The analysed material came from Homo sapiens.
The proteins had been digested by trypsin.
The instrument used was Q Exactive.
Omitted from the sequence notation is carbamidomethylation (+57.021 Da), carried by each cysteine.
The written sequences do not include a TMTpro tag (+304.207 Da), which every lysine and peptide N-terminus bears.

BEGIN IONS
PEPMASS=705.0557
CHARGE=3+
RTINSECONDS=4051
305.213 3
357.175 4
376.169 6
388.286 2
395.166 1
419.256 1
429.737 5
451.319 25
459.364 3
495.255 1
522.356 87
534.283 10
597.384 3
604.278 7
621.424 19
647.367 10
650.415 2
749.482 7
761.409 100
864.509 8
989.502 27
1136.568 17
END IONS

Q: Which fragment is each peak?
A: 451.319 is y1 +K, 522.356 is y2 +A, 621.424 is y3 +V, 749.482 is y4 +Q, 864.509 is y5 +D, 419.256 is b1 +N, 534.283 is b2 +D, 647.367 is b3 +L, 761.409 is b4 +N, 989.502 is b6 +PM, 1136.568 is b7 +F, 357.175 is int(LDQ), 376.169 is int(PMF), 604.278 is int(PMFLD), 305.213 is tag ion

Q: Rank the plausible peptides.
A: NDLNPMFLDQVAK (confidence 0.99)

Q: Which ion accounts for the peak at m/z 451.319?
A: For m/z 451.319, the assignment is y1: the last residue (K), charge 1+.